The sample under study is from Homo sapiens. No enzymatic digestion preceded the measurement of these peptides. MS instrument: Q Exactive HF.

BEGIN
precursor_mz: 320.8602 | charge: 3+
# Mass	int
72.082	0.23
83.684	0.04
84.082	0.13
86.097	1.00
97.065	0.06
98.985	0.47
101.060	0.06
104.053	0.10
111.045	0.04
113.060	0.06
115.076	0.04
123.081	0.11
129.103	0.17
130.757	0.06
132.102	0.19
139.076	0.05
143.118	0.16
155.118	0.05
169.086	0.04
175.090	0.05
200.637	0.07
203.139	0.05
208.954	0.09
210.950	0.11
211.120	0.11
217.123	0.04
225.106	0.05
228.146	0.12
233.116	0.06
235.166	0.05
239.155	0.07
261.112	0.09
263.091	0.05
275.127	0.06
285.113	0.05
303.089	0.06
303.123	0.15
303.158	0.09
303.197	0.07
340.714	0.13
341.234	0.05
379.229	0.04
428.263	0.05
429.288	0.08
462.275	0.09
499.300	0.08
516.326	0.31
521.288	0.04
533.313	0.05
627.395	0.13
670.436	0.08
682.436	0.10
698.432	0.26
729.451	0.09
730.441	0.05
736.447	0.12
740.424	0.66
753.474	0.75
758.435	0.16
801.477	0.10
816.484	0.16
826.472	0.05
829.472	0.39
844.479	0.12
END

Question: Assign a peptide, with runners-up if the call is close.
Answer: ARLSAKMAL
Conf.: 99%

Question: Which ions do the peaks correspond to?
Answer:
K-17 immonium 84.082
L/I immonium 86.097
M immonium 104.053
y1 132.102
y2 203.139
b2-17 211.120
b2 228.146
b3 341.234
b4 428.263
y4 462.275
b5 499.300
y5 533.313
b6 627.395
a7 730.441
b7-18 740.424
b7 758.435
a8 801.477
b8 829.472

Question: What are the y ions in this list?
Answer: y1, y2, y4 and y5.

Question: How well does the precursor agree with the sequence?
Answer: Calc. m/z 320.8602, error +0.2 ppm.

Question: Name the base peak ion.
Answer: Ion: L/I immonium. m/z: 86.097. Corresponds to the immonium ion of leucine or isoleucine.